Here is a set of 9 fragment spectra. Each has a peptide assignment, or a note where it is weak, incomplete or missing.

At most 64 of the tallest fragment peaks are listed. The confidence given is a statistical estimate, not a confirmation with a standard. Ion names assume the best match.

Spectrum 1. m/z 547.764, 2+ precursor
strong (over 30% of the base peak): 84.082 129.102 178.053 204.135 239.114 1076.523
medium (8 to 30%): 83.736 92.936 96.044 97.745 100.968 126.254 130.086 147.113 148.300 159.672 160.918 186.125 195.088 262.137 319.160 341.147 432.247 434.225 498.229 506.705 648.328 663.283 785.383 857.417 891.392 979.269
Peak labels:
147.113	y1+
204.135	y2+
319.160	y3+
432.247	y4+
648.328	y6+
785.383	y7+
239.114	b2+
663.283	b6+
891.392	b8+
129.102	y1-H2O+
130.086	y1-NH3+
186.125	y2-H2O+
84.082	Imm-K-NH3
Candidates: {"THAHTDIN[+0.9840]GK": "99%"}

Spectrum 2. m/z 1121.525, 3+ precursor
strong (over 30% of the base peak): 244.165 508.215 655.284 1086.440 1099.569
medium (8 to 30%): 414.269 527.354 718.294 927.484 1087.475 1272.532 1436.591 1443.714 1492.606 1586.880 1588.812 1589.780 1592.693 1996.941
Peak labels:
244.165	y2+
414.269	y4+
527.354	y5+
927.484	y9+
1099.569	y11+
1443.714	y14+
508.215	b5+
655.284	b6+
1086.440	b10+
1272.532	b11+
718.294	b12++
1492.606	b13+
Candidates: {"[+27.9949]-HGGDIFSTDQWYGVGTGLTNETAGNNDLGIPK": "35%"}

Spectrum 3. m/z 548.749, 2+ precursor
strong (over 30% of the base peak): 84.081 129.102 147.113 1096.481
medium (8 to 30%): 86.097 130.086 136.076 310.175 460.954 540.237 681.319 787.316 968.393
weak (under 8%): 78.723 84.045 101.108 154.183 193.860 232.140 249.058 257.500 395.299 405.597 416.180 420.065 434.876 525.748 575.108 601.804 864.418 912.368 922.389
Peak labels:
147.113	y1+
310.175	y2+
681.319	y6+
968.393	y9+
416.180	b4+
787.316	b8+
129.102	y1-H2O+
130.086	y1-NH3+
101.108	a1+
540.237	p-NH3++
84.045	Imm-Q-NH3
84.081	Imm-K-NH3
136.076	Imm-Y
Candidates: {"KGDDGS[+27.9949]AQYK": "35%"}

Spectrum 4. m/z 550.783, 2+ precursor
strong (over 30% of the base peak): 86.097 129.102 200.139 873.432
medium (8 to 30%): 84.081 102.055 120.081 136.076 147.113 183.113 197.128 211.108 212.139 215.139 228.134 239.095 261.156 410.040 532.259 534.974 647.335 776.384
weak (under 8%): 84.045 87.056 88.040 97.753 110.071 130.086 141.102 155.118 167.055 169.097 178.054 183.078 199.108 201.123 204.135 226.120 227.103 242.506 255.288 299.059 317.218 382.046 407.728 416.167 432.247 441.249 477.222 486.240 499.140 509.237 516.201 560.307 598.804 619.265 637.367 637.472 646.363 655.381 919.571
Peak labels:
147.113	y1+
317.218	y3+
432.247	y4+
560.307	y5+
647.335	y6+
776.384	y7+
873.432	y8+
228.134	b2+
129.102	y1-H2O+
130.086	y1-NH3+
211.108	b2-NH3+
200.139	a2+
199.108	int(PE-CO)
227.103	int(PE)
84.045	Imm-E-H2O
84.081	Imm-K-NH3
86.097	Imm-L/I
87.056	Imm-N
102.055	Imm-E
Candidates: {"LNPESQN[+0.9840]GIK": "99%"}

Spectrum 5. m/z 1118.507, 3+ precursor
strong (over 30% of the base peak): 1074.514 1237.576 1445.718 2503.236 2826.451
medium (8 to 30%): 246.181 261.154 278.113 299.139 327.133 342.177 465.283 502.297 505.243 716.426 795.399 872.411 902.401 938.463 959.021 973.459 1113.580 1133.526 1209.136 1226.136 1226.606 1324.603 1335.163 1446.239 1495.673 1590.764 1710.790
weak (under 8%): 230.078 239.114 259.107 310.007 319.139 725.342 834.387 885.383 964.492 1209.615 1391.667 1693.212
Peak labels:
246.181	y2+
725.342	y6+
872.411	y7+
973.459	y8+
1074.514	y9+
1237.576	y10+
1324.603	y11+
1495.673	y13+
327.133	b2+
902.401	b7+
1710.790	b14+
885.383	b7-NH3+
299.139	a2+
319.139	int(FGN)
Candidates: {"YYNTFNVKPSYEFGFGNSYTTFNYSDVK selected as M+1": "90%"}

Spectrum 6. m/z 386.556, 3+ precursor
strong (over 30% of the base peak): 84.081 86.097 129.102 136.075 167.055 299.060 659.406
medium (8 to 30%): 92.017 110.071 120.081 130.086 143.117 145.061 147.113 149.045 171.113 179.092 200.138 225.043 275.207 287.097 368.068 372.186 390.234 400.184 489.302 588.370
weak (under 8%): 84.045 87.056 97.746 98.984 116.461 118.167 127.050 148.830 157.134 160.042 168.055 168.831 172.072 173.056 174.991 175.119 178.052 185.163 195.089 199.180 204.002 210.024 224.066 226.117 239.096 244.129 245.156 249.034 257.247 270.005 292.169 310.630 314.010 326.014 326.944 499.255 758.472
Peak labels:
147.113	y1+
275.207	y2+
390.234	y3+
489.302	y4+
245.156	y4++
588.370	y5+
659.406	y6+
758.472	y7+
173.056	b2+
287.097	b3+
400.184	b4+
499.255	b5+
129.102	y1-H2O+
130.086	y1-NH3+
145.061	a2+
372.186	a4+
84.081	Imm-K-NH3
86.097	Imm-L/I
87.056	Imm-N
Candidates: {"N[+0.9840]GNIVAVVDKK": "90%", "NGN[+0.9840]IVAVVDKK": "5%"}
The fragments leave the site open.

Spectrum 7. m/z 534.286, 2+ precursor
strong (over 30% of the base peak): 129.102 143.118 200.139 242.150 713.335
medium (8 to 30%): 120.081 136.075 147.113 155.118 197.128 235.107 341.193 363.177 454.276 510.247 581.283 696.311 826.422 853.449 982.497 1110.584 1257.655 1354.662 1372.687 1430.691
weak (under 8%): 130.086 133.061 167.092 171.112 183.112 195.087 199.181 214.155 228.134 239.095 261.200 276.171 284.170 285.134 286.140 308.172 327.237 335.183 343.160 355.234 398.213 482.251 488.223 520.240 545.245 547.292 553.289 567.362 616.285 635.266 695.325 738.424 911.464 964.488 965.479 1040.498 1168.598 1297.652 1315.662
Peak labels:
133.061	y1+
488.223	y4+
545.245	y5+
616.285	y6+
713.335	y7+
826.422	y8+
242.150	b3+
355.234	b4+
696.311	y7-NH3+
214.155	a3+
327.237	a4+
363.177	int(PAGH)
510.247	int(PAGHF)
581.283	int(PAGHFA)
120.081	Imm-F
Candidates: {"GAILPAGHFAN": "99%"}

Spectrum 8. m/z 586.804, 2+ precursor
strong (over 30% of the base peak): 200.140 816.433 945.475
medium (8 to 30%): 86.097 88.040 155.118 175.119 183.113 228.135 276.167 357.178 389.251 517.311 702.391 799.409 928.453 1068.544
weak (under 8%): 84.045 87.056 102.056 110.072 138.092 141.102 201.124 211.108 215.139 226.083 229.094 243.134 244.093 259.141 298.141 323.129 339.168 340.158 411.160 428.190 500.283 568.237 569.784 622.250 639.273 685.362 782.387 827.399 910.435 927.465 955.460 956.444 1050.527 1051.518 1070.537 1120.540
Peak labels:
175.119	y1+
276.167	y2+
389.251	y3+
517.311	y4+
702.391	y6+
816.433	y7+
945.475	y8+
228.135	b2+
357.178	b3+
259.141	y2-NH3+
500.283	y4-NH3+
685.362	y6-NH3+
799.409	y7-NH3+
927.465	y8-H2O+
928.453	y8-NH3+
211.108	b2-NH3+
339.168	b3-H2O+
568.237	b5-NH3+
639.273	b6-NH3+
87.056	a1+
200.140	a2+
215.139	int(IT)
226.083	int(EN-H2O)
229.094	int(NN)
243.134	int(LE)
244.093	int(EN)
428.190	int(NNAQ)
84.045	Imm-E-H2O
86.097	Imm-L/I
102.056	Imm-E
Candidates: {"NLENNAQITR": "99%"}

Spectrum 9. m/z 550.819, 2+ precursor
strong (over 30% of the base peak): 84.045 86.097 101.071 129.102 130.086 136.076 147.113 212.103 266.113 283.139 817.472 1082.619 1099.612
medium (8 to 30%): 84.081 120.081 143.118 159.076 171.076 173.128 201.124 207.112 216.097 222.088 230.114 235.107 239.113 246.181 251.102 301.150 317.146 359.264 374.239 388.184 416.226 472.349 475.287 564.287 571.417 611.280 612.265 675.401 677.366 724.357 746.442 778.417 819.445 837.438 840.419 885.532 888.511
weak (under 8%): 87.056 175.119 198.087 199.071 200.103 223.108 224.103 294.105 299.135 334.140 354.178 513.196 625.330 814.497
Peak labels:
147.113	y1+
246.181	y2+
359.264	y3+
472.349	y4+
571.417	y5+
814.497	y7+
885.532	y8+
216.097	b2+
129.102	y1-H2O+
130.086	y1-NH3+
198.087	b2-H2O+
199.071	b2-NH3+
513.196	b5-NH3+
611.280	b6-H2O+
612.265	b6-NH3+
724.357	b7-H2O+
837.438	b8-H2O+
101.071	a1+
84.045	Imm-Q-NH3
84.081	Imm-K-NH3
86.097	Imm-L/I
Candidates: {"QSADQVLLVK": "99%"}

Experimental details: organism=Flavobacterium johnsoniae. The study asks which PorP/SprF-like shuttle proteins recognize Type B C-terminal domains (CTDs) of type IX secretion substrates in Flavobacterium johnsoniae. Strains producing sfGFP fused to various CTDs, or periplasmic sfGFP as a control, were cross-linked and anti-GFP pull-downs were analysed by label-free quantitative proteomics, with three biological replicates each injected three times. Proteins were proteolysed with trypsin. Spectra were acquired on Q Exactive Plus. These are deconvoluted peaks, so an ion of higher charge, the precursor included, can appear at its 1+ m/z.